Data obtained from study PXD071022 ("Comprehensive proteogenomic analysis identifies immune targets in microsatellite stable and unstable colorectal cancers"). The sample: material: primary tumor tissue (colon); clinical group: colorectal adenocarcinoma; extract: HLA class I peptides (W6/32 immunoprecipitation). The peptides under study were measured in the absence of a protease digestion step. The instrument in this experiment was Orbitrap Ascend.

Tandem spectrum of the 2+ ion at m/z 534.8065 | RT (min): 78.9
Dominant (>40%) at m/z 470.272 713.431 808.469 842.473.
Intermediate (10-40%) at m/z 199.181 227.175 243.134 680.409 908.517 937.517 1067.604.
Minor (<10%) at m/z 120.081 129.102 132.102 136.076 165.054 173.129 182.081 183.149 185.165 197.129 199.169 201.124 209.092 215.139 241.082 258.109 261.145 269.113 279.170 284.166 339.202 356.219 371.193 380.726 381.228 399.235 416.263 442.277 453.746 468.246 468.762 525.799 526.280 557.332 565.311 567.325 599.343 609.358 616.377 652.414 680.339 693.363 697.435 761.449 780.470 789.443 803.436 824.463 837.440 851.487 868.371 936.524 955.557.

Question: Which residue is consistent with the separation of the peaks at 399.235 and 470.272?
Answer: The distance between the peaks is 71.037, which fits the residue mass of alanine (A), 71.037.

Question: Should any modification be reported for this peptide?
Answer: The answer is no.

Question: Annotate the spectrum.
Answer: y(1) +L 132.102; y(2) +E 261.145; y(5) +PLQ 599.343; b(3) +REL 399.235; b(4) +A 470.272; b(5) +P 567.325; b(5)^2+ 284.166; b(6) +L 680.409; b(7) +Q 808.469; b(8) +E 937.517; y(2)-H2O 243.134; y(3)-H2O 371.193; b(3)-H2O 381.228; a(4) 442.277; a(6) 652.414; a(7) 780.470; precursor-H2O^2+ 525.799; internal-PLQ 339.202; internal-PLQE 468.246

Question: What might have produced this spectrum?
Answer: RELAPLQEL
Certainty: 99%
Probably mixed in: IIEPSLRQL/2 at m/z 534.83, with b(2) 227.175; b(3) 356.219; y(3) 416.263; y(5) 616.377; y(6) 713.431; y(7) 842.473; y(8) 955.557